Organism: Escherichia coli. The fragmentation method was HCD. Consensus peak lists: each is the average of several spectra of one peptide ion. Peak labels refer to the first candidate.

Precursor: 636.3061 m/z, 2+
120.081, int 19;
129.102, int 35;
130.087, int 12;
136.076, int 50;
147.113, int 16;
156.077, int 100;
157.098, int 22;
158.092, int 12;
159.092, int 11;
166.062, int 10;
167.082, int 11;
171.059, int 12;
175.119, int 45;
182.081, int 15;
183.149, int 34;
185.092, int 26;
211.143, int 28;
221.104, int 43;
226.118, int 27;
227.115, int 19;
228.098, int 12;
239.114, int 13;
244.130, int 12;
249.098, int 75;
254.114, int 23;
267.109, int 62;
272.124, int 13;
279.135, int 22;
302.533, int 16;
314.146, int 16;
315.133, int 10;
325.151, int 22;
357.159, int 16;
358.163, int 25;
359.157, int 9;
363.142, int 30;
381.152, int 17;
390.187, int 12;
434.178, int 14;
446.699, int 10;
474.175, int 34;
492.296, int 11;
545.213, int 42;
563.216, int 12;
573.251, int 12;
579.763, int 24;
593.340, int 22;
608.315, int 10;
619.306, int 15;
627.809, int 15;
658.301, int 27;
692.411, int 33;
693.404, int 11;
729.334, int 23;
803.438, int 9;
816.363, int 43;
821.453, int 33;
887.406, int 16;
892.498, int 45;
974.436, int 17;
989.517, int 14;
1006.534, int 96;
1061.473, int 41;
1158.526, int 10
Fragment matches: 156.08 = y1+ | 183.15 = a2+ | 211.14 = b2+ | 227.12 = y2+ | 254.11 = PSS-H2O internal | 272.12 = PSS internal | 314.15 = y3+ | 474.18 = y4+ | 545.21 = y5+ | 579.76 = y12++ | 658.30 = y6+ | 729.33 = y7+ | 816.36 = y8+ | 887.41 = y9+ | 974.44 = y10+ | 1061.47 = y11+ | 1158.53 = y12+
Peptide candidates:
  LPSSASALAC(cam)SAH | confident
Modified residues: carbamidomethylation on C10
Calculated mass: 1270.5976 Da
Residues the ladder does not order: none